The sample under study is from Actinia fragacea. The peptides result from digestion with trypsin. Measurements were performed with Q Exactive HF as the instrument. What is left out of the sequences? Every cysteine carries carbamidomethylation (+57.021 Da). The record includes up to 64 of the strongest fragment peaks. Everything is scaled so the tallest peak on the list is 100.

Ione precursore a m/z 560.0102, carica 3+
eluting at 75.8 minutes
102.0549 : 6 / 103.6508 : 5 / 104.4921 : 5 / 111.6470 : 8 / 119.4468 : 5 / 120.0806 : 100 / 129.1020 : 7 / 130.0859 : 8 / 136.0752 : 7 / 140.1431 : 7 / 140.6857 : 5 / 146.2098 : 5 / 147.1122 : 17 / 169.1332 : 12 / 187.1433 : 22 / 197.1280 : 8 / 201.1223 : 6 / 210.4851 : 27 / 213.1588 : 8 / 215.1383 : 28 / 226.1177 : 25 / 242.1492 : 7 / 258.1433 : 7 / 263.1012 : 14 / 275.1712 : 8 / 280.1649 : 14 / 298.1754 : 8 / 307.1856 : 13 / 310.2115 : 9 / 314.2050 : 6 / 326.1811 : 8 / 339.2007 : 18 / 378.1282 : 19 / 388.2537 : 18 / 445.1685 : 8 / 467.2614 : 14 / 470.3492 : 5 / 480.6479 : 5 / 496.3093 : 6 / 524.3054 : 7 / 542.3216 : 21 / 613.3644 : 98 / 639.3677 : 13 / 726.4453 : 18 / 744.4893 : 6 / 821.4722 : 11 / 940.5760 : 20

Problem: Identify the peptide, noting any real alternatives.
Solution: LTLVDPVTLLPQLQK
Estimated probability: 99%

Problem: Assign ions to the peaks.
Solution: y5 = 613.36, b2 = 215.14, int PQ = 226.12, a2 = 187.14, b5 = 542.32, y8 = 940.58, y3 = 388.25, int LPQ = 339.20, y6 = 726.45, y1 = 147.11, int PVT-H2O = 280.16, int PQLQ = 467.26, y5(2+) = 307.19, b6 = 639.37, b8-H2O = 821.47, b3-H2O = 310.21, b2-H2O = 197.13, int PVT = 298.18, int LV = 213.16, y2 = 275.17, y1-NH3 = 130.09, y2-NH3 = 258.14, y1-H2O = 129.10, b5-H2O = 524.31, int QL = 242.15, int VT = 201.12, int TLV = 314.21

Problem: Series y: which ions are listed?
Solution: y1, y2, y3, y5, y6 and y8.

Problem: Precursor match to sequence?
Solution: The theoretical value, m/z 560.0098, yields a relative error of +0.7 ppm.